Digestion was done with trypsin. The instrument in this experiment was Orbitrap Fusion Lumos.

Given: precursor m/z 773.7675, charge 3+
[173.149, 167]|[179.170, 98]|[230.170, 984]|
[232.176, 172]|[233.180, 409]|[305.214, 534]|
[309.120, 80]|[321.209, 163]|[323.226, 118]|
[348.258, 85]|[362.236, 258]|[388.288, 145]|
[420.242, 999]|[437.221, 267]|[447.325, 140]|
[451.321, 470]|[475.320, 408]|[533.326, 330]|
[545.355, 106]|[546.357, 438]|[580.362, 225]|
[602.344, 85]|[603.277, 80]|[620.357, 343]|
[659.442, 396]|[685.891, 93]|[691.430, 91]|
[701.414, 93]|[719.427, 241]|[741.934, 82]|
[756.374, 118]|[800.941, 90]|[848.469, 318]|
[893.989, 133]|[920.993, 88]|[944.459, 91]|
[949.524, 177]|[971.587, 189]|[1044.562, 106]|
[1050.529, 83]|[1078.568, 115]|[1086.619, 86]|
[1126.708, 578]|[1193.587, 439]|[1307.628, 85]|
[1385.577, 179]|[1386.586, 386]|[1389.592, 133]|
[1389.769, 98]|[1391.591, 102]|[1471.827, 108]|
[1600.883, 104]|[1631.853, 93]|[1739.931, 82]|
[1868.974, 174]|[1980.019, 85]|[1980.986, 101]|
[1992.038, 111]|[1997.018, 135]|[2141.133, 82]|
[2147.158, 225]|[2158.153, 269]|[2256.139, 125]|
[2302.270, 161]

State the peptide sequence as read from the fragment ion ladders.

The precursor m/z of 773.7675 at charge 3+ translates to a neutral mass of 2318.281 Da.

y ions read from the C-terminal end; the starting point is water plus a proton (19.018):
y1 451.321: +432.303 = K(+304.21)
y2 580.362: +129.041 = E
y4 1126.708: +546.346 = a gap that may be K(+304.21) + N (this step gives no order)
y? 1471.827: +345.119 = an unresolved gap
y? 1600.883: +129.056 = E
Gap from the last y ion to MH+: 718.40 = an unresolved gap

From a start of one proton (1.007), the b ions read from the N-terminal end:
b1 420.242: +419.235 = D with the terminal +304.21
b2 533.326: +113.084 = L/I
b3 620.357: +87.031 = S
b4 719.427: +99.070 = V
b5 848.469: +129.042 = E
b6 949.524: +101.055 = T
b7 1078.568: +129.044 = E
b8 1193.587: +115.019 = D
b9 1307.628: +114.041 = N
b10 1739.931: +432.303 = K(+304.21)
b11 1868.974: +129.043 = E
Going from the last b ion to the whole peptide (MH+ minus water): 432.30 = K(+304.21)

The matched peptide reads [TMTpro]-DISVETEDNK[TMTpro]EK[TMTpro] and has a calculated mass of 2318.279 Da. Telling L from I takes more than these masses.

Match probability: 0.99
Annotation: {"451.321": "y1 +K[TMTpro]", "580.362": "y2 +E", "1126.708": "y4 +NK[TMTpro]", "685.891": "y6(2+) +ED", "1471.827": "y7 +T", "1600.883": "y8 +E", "800.941": "y8(2+)", "893.989": "y10(2+) +SV", "420.242": "b1 +[TMTpro]-D", "533.326": "b2 +I", "620.357": "b3 +S", "719.427": "b4 +V", "848.469": "b5 +E", "949.524": "b6 +T", "1078.568": "b7 +E", "1193.587": "b8 +D", "1307.628": "b9 +N", "1739.931": "b10 +K[TMTpro]", "1868.974": "b11 +E", "602.344": "b3-H2O", "701.414": "b4-H2O", "691.430": "a4", "305.214": "cleaved tag"}